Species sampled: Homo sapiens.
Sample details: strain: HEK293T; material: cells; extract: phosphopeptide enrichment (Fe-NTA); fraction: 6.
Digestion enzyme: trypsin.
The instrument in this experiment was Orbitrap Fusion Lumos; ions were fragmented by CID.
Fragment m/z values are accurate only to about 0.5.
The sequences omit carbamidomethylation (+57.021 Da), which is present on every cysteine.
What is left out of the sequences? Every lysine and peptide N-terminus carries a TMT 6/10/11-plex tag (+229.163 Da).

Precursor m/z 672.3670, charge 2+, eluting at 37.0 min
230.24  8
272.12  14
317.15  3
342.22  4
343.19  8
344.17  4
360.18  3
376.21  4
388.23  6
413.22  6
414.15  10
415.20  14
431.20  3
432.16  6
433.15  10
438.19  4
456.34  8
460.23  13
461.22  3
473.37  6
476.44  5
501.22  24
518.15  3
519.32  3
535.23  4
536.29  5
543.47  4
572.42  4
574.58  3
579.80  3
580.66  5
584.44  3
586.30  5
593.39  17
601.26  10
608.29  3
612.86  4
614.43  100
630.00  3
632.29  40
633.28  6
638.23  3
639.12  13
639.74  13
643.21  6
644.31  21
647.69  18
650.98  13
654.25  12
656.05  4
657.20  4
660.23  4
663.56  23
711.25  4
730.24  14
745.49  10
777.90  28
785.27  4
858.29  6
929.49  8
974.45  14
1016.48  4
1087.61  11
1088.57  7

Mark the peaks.
y2 +PR: 272.12
y4 +PS[Phospho]: 536.29
y6 +PP: 730.24
b2 +SA: 388.23
b3 +L: 501.22
b4 +L: 614.43
b5 +P: 711.25
y4-H3PO4: 438.19
y4-H2O: 518.15
y5-H3PO4: 535.23
y6-H3PO4: 632.29
y7-H3PO4: 745.49
y9-H3PO4: 929.49
b8-H3PO4: 974.45
a2: 360.18
a3: 473.37
a4: 586.30
prec-H2O++: 663.56

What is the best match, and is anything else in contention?
SALLPPPS[Phospho]PR (firm)